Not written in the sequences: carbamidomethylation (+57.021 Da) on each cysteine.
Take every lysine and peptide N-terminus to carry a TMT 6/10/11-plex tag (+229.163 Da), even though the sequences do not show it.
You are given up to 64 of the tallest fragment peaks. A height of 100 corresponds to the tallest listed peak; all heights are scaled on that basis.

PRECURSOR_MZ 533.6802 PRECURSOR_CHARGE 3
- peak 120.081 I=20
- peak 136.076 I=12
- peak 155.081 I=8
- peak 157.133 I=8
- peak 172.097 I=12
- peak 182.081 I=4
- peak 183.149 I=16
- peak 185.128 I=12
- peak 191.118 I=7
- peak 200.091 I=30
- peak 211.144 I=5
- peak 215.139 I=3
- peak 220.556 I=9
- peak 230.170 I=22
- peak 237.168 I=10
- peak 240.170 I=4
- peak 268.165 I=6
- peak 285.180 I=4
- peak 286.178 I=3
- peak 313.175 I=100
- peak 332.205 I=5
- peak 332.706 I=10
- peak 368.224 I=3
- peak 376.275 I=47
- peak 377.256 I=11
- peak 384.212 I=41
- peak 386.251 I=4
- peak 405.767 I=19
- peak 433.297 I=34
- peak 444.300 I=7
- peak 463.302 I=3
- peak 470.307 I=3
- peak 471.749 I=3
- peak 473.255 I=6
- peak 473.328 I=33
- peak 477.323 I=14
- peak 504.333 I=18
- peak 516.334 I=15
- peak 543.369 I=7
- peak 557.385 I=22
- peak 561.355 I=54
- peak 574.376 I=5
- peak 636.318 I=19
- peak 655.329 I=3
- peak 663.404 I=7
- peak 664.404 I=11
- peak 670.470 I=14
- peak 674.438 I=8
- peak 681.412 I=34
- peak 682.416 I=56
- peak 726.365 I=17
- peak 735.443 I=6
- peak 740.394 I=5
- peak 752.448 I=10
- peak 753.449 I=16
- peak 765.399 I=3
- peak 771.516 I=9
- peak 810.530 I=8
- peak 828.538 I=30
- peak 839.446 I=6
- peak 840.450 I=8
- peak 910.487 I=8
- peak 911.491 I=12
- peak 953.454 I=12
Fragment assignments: 376.275 is y1 +K, 433.297 is y2 +G, 504.333 is y3 +A, 561.355 is y4 +G, 674.438 is y5 +L, 386.251 is y6++ +P, 444.300 is b2 +TL, 557.385 is b3 +L, 670.470 is b4 +L, 771.516 is b5 +T, 828.538 is b6 +G, 810.530 is b6-H2O, 268.165 is int(GPL), 230.170 is intact tag
Proposed peptide: TLLLTGPLGAGK (0.99)
Modifications: only the fixed ones
Elemental formula: C68[13C]8H133N15[15N]2O19
Theoretical neutral mass: 1598.0173 Da
Precursor mass error: +0.9 ppm
Explained intensity: 30%
Backbone bonds with an ion: 10 of 11
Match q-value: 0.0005

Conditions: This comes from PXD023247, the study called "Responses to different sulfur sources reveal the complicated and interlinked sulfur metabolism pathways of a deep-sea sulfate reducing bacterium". Sample organism: Oceanidesulfovibrio marinus. Conditions of this sample: run type: fraction series; strain: CS1; material: cells. Digested with trypsin. For these measurements the instrument was Q Exactive Plus and fragmentation was done by HCD.